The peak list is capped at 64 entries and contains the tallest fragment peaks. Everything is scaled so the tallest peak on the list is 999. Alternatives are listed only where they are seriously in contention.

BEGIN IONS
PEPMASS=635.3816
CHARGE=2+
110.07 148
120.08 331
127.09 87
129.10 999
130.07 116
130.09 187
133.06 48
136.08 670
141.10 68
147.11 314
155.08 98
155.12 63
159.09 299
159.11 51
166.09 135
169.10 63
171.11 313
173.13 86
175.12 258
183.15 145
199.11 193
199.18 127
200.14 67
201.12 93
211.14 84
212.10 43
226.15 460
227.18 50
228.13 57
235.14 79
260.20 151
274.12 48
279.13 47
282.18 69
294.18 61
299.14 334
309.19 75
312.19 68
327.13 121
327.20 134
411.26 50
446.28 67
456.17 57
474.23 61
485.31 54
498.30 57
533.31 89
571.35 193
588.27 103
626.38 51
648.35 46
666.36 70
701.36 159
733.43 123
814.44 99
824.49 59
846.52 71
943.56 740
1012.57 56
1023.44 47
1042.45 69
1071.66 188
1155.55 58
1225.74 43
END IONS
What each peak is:
- 147.11: y1
- 260.20: y2
- 446.28: y3
- 533.31: y4
- 733.43: y6
- 846.52: y7
- 943.56: y8
- 1071.66: y9
- 199.11: b2
- 327.20: b3
- 824.49: b8
- 129.10: y1-H2O
- 130.09: y1-NH3
- 309.19: b3-H2O
- 171.11: a2
- 626.38: precursor-H2O 2+
- 294.18: int PIT-H2O
- 312.19: int PIT
- 411.26: int PITV
- 498.30: int PITVS
- 159.09: immonium W
Best match: TPKPITVSWLK (confidence 99%)
Modified residues: none | Formula: C61H100N14O15 | Monoisotopic mass: 1268.7493 Da | Matched intensity: 45% | Bond coverage: 8 of 10 | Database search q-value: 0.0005 | Protein's organism: Mus musculus | Observed mass: 1268.749 Da

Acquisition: The sample was taken from Mus musculus. Experimental condition: material: testis; genotype: wild type; time: adult; extract: immunoprecipitate. Digest: trypsin. The data come from Q Exactive. Processing: isotope clusters collapsed and converted to charge 1; other peaks left as measured.